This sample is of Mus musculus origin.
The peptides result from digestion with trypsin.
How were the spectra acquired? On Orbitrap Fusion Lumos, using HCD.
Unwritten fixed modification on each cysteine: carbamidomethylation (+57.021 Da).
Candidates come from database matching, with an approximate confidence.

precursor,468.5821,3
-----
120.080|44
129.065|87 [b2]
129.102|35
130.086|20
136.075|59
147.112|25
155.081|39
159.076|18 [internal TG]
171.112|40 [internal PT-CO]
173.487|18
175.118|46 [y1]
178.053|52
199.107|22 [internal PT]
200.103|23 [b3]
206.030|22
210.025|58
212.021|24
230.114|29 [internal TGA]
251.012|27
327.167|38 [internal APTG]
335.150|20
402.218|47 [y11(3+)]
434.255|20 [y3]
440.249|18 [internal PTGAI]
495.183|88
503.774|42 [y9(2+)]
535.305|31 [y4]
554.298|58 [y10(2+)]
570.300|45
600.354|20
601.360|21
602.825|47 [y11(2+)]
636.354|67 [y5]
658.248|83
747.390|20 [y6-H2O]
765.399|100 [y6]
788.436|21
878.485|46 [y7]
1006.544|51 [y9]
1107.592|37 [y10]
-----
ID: GAAPTGAIETTMKR
Conf.: 99%
Mods: none | Formula: C58H102N18O20S | Calculated monoisotopic mass: 1402.7238 Da | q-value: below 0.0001 | Protein: T-cell-specific guanine nucleotide triphosphate-binding protein 1 (Tgtp1, Q62293) | Taxon: Mus musculus | Observed mass: 1402.724 Da | Residues whose order the peaks leave open: G1-A2, G6-A7, M12-K13